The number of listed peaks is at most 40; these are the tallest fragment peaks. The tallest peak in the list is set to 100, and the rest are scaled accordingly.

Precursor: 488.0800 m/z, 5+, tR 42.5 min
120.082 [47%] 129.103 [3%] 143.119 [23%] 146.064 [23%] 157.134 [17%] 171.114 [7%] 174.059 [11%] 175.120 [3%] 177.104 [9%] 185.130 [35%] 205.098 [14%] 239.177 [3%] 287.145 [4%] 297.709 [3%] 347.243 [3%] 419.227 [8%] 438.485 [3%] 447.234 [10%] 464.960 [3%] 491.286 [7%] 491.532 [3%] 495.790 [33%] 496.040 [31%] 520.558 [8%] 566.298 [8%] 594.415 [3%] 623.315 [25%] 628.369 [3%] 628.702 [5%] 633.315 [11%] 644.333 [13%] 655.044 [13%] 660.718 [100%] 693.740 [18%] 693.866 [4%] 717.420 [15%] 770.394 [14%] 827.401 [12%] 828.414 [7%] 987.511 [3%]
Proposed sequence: [+42.0106]-MLAVPVRLKVGSRKPEWGTNR
Conf.: firm, 99%
Mods: acetylation on the N-terminus; Chemical formula: C108H182N34O28S; Error: +2.2 ppm; Protein: Putative uncharacterized protein ZNF436-AS1 (ZNF436-AS1, Q8NC38); Protein positions: 1-21; Precursor neutral mass: 2435.364 Da; Residues whose order the peaks leave open: V6-K9, G11-R13, K14-E16, G18-N20
Peaks accounted for:
175.120  y1
447.234  y4
633.315  y5
987.511  y8
644.333  y11 2+
693.866  y12 2+
628.369  y16 3+
660.718  y17 3+
693.740  y18 3+
717.420  y19 3+
174.059  b1
287.145  b2
146.064  a1
594.415  int(PVRLK)
628.702  y16 3+ M+1

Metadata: The biological material was derived from Homo sapiens. The digesting enzyme was trypsin. The fragmentation method was HCD.